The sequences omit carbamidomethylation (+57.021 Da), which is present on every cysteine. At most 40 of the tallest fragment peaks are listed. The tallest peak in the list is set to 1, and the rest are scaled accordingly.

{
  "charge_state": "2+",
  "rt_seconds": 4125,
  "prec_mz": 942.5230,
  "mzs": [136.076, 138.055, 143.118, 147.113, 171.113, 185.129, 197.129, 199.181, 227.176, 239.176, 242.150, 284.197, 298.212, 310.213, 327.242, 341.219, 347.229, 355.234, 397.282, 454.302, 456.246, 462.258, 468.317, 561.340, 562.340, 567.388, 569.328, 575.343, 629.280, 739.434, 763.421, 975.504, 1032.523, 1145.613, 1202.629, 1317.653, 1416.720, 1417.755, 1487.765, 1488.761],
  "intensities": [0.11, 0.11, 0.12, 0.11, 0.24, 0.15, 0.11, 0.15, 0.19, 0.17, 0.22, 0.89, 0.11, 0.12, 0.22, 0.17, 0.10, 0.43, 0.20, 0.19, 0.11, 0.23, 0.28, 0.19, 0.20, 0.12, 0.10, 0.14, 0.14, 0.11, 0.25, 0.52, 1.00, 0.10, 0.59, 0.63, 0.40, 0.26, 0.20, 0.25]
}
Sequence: GLILAVDGLGPDSTIDSIK
Chance of being right: 0.99
Modifications: none | Calculated monoisotopic mass: 1883.0252 Da | Intensity explained: 73% | Backbone bonds with an ion: 14 of 18 | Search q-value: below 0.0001
Peak assignments: 143.12 [a2]; 147.11 [y1]; 171.11 [b2]; 185.13 [int(LA)]; 199.18 [int(LI-CO)]; 227.18 [int(LI)]; 284.20 [b3]; 298.21 [int(ILA)]; 347.23 [y3]; 397.28 [b4]; 462.26 [y4]; 468.32 [b5]; 567.39 [b6]; 575.34 [y5]; 629.28 [int(PDSTID)]; 739.43 [b8]; 763.42 [y7]; 975.50 [y9]; 1032.52 [y10]; 1145.61 [y11]; 1202.63 [y12]; 1317.65 [y13]; 1416.72 [y14]; 1487.77 [y15]; 1488.76 [y15 iso1]

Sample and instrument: Cleaved with trypsin. Precursor fragmentation: HCD.